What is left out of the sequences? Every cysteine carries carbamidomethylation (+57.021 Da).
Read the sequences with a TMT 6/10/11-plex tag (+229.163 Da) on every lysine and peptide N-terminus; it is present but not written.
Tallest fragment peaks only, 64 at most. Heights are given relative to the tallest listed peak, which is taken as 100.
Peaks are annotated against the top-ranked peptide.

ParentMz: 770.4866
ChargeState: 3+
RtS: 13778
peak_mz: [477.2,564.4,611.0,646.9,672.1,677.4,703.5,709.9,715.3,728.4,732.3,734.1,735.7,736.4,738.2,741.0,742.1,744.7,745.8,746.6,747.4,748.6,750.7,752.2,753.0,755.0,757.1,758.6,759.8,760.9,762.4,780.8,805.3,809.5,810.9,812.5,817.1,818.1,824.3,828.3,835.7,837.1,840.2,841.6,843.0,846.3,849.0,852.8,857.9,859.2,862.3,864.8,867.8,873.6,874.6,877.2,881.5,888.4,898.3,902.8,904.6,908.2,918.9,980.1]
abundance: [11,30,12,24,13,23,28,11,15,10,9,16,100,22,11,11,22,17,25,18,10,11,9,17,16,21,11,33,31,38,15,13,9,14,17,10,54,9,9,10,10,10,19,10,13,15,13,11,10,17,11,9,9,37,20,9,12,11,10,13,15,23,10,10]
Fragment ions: 477.2 y2 +TK | 564.4 y3 +S | 677.4 y4 +L | 904.6 y6 +NL | 862.3 y13^2+ | 646.9 b7^2+ | 703.5 b8^2+ +I | 760.9 b9^2+ +N | 817.1 b10^2+ +L | 873.6 b11^2+ +L
Sequences that fit:
1. KFLIAFNINLLSTK - near certain, 99%
Mods: only the fixed ones | Chemical formula: C102[13C]12H188N21[15N]3O25 | Calculated mass: 2308.4491 Da | Bond coverage: 7 of 13 | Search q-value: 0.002 | From protein: Formimidoyltransferase-cyclodeaminase (Ftcd, O88618)

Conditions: The sample was obtained from Rattus norvegicus. Sample conditions: strain: Han Wistar (RjHan:WI); time: 12 weeks on diet; diet: CDAA and CSAA animals mixed in one TMT plex. Protein cleavage by trypsin. Instrument = Orbitrap Fusion Lumos; fragmentation = CID. Low-resolution MS/MS; allow 0.5 m/z on fragment masses.